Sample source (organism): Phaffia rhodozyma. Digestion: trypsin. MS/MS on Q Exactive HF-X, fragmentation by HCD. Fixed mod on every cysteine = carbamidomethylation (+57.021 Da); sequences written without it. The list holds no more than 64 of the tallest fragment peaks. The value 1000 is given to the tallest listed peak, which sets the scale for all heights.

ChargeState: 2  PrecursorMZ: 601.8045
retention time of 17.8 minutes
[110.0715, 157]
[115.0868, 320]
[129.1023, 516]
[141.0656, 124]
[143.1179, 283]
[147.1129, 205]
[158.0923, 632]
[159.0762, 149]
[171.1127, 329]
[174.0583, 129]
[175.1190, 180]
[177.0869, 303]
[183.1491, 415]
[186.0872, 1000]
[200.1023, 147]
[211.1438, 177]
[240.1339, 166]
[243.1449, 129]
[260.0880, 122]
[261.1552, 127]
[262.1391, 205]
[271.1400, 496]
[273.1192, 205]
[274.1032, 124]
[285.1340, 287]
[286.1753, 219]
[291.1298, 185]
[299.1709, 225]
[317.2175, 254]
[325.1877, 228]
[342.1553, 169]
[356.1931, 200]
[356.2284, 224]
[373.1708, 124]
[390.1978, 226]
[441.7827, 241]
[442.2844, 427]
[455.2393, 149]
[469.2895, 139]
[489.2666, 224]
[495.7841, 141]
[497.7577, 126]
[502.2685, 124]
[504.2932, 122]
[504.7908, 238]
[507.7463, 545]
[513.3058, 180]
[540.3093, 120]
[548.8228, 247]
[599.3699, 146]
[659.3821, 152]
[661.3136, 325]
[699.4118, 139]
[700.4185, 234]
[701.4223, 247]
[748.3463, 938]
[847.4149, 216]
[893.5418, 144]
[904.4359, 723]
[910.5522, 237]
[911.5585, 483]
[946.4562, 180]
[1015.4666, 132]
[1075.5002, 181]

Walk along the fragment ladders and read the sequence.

From precursor m/z 601.8045 and charge 2+, the neutral mass comes to 1201.594 Da.

y-ion series, C-terminus onward, starting at 19.018 (water plus a proton):
y1 147.1129: +128.0951 = K
y2 262.1391: +115.0262 = D
y3 390.1978: +128.0587 = Q
y4 489.2666: +99.0688 = V
y6 661.3136: +172.0470 = possibly D + G (order not shown)
y7 748.3463: +87.0327 = S
y8 847.4149: +99.0686 = V
y9 904.4359: +57.0210 = G
Remaining mass between the last y ion and MH+: 298.17 = an unread stretch

Take a proton (1.007) as the start and read the b series from the N-terminus:
b2 171.1127: +170.1054 = possibly A + V, or G + L/I (order not shown)
b3 299.1709: +128.0582 = Q
b4 356.1931: +57.0222 = G

Together the steps give (170.1054 Da)QGVS(172.0470 Da)VQDK, with each open stretch written as its mass.

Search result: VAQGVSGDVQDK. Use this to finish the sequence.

VA weighs 170.106, for the gap of 170.1054.
GD weighs 172.048, for the gap of 172.0470.
Calculated mass 1201.594 Da; observed 1201.594 Da.

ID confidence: very high, 99%
What each peak is: 748.3463 -> y_7, 904.4359 -> y_9, 507.7463 -> y_10-H2O 2+, 129.1023 -> y_1-H2O, 171.1127 -> b_2, 661.3136 -> y_6, 143.1179 -> a_2, 390.1978 -> y_3, 299.1709 -> b_3, 489.2666 -> y_4, 847.4149 -> y_8, 262.1391 -> y_2, 147.1129 -> y_1, 356.1931 -> b_4, 1015.4666 -> y_10-NH3, 373.1708 -> y_3-NH3, 260.0880 -> int(SGD)